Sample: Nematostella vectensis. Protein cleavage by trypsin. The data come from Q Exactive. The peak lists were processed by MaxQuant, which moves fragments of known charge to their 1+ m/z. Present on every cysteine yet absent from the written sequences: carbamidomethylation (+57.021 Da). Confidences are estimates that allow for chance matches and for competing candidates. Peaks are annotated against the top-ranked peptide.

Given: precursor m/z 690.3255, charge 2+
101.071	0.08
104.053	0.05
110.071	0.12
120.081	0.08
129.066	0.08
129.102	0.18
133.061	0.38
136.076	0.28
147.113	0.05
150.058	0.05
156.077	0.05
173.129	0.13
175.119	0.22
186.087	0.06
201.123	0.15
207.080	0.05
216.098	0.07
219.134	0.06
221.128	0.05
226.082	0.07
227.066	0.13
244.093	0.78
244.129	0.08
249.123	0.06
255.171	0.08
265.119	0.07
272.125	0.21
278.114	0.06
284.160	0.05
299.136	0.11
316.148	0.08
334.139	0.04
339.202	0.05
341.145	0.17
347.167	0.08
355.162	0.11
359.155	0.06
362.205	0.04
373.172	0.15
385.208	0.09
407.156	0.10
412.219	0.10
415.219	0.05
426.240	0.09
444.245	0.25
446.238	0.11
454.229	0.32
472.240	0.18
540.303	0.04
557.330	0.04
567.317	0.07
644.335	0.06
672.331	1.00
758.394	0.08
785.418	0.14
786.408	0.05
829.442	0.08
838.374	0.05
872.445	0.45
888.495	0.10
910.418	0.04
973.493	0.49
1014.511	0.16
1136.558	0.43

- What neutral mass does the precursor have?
  1378.636 Da = 2 × (m/z − 1.00728).

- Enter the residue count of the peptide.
  It has 12 residues.

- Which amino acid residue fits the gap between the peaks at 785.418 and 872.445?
  The distance between the peaks is 87.027, which fits the residue mass of serine (S), 87.032.

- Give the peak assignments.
  imm(Q)	101.071
imm(Y)	136.076
internal SL-CO	173.129
y1	175.119
internal SL	201.123
a2	216.098
b2-H2O	226.082
b2-NH3	227.066
b2	244.093
internal YT	265.119
internal VGD	272.125
y3	347.167
b3	407.156
y4	446.238
y6	672.331
y7	785.418
y8	872.445
y9	973.493
y10	1136.558

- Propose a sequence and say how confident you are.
  DQYTSLPEVGDR (0.99)

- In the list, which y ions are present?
  y1, y3, y4, y6, y7, y8, y9 and y10.